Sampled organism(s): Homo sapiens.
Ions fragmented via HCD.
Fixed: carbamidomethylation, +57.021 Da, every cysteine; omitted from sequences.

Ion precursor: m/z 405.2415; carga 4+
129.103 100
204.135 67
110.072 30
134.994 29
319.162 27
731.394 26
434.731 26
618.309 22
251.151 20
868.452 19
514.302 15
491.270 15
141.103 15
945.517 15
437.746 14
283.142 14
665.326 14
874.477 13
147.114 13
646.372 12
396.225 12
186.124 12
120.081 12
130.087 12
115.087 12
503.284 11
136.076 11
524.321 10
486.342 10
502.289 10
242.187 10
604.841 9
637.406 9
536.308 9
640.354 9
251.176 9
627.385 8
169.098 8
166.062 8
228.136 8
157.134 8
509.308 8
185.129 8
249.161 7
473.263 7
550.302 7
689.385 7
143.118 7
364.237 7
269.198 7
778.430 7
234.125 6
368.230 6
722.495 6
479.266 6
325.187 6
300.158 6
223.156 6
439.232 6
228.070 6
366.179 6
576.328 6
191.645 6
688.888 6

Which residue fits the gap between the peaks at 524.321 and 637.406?
The two peaks differ by 113.085; this matches leucine or isoleucine (L/I), residue mass 113.084.

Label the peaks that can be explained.
129.103 -> y1-H2O; 204.135 -> y2; 110.072 -> Imm-H; 319.162 -> y3; 731.394 -> y7; 434.731 -> y8++; 618.309 -> y6; 868.452 -> y8; 491.270 -> y9++; 283.142 -> internal PAGG; 147.114 -> y1; 396.225 -> internal PAGGL; 186.124 -> y2-H2O; 130.087 -> y1-NH3; 503.284 -> y5; 524.321 -> b6; 502.289 -> y15+++; 242.187 -> b2; 604.841 -> y12++; 637.406 -> b7; 640.354 -> y13++; 228.136 -> internal GGL; 509.308 -> internal PAGGLI; 689.385 -> y14++ iso1; 364.237 -> internal LIH; 479.266 -> internal IHLD; 300.158 -> internal LDA; 366.179 -> internal HLD; 576.328 -> y11++; 688.888 -> y14++

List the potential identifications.
LKPAGGLIHLDALDGK - 0.99